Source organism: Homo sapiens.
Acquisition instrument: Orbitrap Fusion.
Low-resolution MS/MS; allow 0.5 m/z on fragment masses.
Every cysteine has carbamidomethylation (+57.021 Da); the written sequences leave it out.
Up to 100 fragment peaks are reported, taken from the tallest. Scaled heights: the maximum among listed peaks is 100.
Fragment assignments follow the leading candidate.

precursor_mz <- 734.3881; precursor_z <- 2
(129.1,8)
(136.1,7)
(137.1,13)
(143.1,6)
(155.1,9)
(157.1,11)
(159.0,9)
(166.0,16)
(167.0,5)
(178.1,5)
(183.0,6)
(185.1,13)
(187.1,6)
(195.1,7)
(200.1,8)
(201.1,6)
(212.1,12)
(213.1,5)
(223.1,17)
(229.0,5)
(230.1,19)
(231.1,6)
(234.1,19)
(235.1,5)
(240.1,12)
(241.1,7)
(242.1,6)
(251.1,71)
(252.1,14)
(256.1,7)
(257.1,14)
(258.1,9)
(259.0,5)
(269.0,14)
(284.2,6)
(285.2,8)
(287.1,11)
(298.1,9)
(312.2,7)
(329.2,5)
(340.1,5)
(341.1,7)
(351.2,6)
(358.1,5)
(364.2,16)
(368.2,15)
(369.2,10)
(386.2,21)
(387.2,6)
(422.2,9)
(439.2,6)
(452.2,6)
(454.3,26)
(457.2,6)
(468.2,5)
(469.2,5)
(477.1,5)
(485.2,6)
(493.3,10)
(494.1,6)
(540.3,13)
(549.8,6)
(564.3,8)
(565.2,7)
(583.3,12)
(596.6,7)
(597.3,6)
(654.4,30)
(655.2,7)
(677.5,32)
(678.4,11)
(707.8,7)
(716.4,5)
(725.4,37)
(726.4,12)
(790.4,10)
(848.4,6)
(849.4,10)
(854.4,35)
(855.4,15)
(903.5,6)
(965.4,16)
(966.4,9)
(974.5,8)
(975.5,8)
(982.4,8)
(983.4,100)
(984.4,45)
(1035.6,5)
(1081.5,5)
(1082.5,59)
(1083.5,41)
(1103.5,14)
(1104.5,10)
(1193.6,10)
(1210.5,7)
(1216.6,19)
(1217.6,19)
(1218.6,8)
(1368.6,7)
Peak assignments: y1 +R[Label:13C(6)15N(4)] = 185.1; y2 +L = 298.1; y4 +GV = 454.3; y5 +E = 583.3; y6 +A = 654.4; y8 +EA = 854.4; y9 +E = 983.4; y10 +V = 1082.5; y11 +Q = 1210.5; y13 +GT = 1368.6; b2 +VG = 157.1; b3 +T = 258.1; b4 +Q = 386.2; b5 +V = 485.2; y9-H2O = 965.4; y11-NH3 = 1193.6; b3-H2O = 240.1; b4-H2O = 368.2; b5-NH3 = 468.2; b6-NH3 = 597.3; a2 = 129.1; a3 = 230.1; a4 = 358.1; a5 = 457.2; b4 13C = 387.2; y6 13C = 655.2; y8 13C = 855.4; y9 13C = 984.4; y10 13C = 1083.5
Sequence: VGTQVEEAAEGVLR[Label:13C(6)15N(4)]
Reliability: confident
Formula: C55[13C]6H104N14[15N]4O23; Calculated monoisotopic mass: 1466.7604 Da; Protein's organism: Homo sapiens; Observed mass: 1466.762 Da